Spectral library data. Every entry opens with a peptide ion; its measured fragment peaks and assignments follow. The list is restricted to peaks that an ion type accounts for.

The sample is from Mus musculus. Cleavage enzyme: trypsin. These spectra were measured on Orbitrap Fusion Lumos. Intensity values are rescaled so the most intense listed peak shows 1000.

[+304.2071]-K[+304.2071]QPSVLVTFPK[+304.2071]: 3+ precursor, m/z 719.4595
```text
  120.0808 (41) = F immonium
  274.6899 (80) = y2++
  305.2142 (178) = tag ion
  451.3198 (274) = y1
  548.3729 (1000) = y2
  678.4109 (30) = y3-NH3
  695.4413 (195) = y3
  737.5167 (151) = b1
  795.9946 (25) = b9-H2O++
  865.5750 (271) = b2
  895.5557 (114) = y5
  1008.6401 (68) = y6
  1049.6597 (275) = b4
  1120.7344 (215) = a5
  1130.7188 (54) = b5-H2O
  1148.7286 (458) = b5
  1233.8187 (66) = a6
  1261.8127 (616) = b6
  1291.7937 (52) = y9
  1332.8855 (26) = a7
  1360.8805 (283) = b7
  1443.9196 (243) = b8-H2O
  1461.9282 (159) = b8
  1591.9724 (230) = b9-NH3
  1608.9907 (26) = b9
```
Posterior probability: 99%

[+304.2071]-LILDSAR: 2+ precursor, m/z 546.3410
```text
  112.0870 (26) = R-NH3 immonium
  158.0923 (98) = y1-NH3
  175.1189 (346) = y1
  229.1179 (18) = internal LD
  229.1295 (61) = y2-NH3
  246.1561 (43) = y2
  305.2143 (70) = tag ion
  315.1773 (20) = y3-H2O
  316.1613 (60) = y3-NH3
  333.1882 (1000) = y3
  342.2025 (22) = internal ILD
  390.3038 (61) = a1
  418.2984 (251) = b1
  431.1886 (45) = y4-NH3
  448.2149 (47) = y4
  503.3875 (19) = a2
  531.3820 (260) = b2
  544.2725 (31) = y5-NH3
  561.2988 (52) = y5
  644.4663 (114) = b3
  657.3556 (13) = y6-NH3
  674.3818 (99) = y6
  759.4922 (428) = b4
  828.5140 (45) = b5-H2O
  846.5240 (97) = b5
  899.5490 (22) = b6-H2O
```
Posterior probability: 99%